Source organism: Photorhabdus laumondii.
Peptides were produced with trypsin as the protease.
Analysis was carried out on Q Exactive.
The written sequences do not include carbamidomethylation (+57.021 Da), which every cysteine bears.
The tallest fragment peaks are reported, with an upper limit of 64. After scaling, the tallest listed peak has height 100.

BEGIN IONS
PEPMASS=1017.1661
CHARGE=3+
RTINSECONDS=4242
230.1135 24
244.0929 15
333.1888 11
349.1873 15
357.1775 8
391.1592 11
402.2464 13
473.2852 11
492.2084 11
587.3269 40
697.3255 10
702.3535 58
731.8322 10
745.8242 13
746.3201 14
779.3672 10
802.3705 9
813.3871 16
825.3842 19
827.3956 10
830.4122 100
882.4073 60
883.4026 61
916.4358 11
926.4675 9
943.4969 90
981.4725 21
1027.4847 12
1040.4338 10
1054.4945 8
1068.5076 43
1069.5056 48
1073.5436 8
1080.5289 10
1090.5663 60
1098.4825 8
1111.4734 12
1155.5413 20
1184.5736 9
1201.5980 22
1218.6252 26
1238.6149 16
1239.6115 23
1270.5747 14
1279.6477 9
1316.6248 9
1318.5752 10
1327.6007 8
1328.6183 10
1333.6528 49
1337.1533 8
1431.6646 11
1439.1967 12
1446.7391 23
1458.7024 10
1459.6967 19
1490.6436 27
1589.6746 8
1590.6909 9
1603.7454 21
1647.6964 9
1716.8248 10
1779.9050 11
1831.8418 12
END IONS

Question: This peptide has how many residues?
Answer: Peptide length = 28 residues.

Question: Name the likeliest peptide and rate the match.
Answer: TAGFDGVEIHGAN(+0.98)GYLLDQFLQDNANLR
Certainty: confident

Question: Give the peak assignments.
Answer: 402.2464 = y3, 473.2852 = y4, 587.3269 = y5, 702.3535 = y6, 830.4122 = y7, 943.4969 = y8, 1090.5663 = y9, 1218.6252 = y10, 1333.6528 = y11, 1446.7391 = y12, 1779.9050 = y15, 1080.5289 = y19(2+), 1201.5980 = y21(2+), 1279.6477 = y23(2+), 1337.1533 = y24(2+), 1439.1967 = y26(2+), 230.1135 = b3, 492.2084 = b5, 1027.4847 = b10, 1155.5413 = b12, 1270.5747 = b13, 1327.6007 = b14, 1490.6436 = b15, 745.8242 = b15(2+), 1603.7454 = b16, 802.3705 = b16(2+), 1716.8248 = b17, 1831.8418 = b18, 916.4358 = b18(2+), 813.3871 = y7-17, 926.4675 = y8-17, 1073.5436 = y9-17, 1316.6248 = y11-17, 244.0929 = internal DQ, 357.1775 = internal LDQ, 391.1592 = internal DQF, 746.3201 = b15(2+) M+1, 1328.6183 = b14 M+1

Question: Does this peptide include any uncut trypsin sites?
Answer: The peptide contains none.

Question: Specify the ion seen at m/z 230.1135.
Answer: The identity of the m/z 230.1135 peak is b3: the first 3 residues (TAG), charge 1+.

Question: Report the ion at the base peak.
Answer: m/z 830.4122: y7, the last 7 residues (QDNANLR), charge 1+.

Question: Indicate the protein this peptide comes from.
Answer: Alkene reductase (GPY51_04520, A0A6L9JKG0), residues 165 to 192.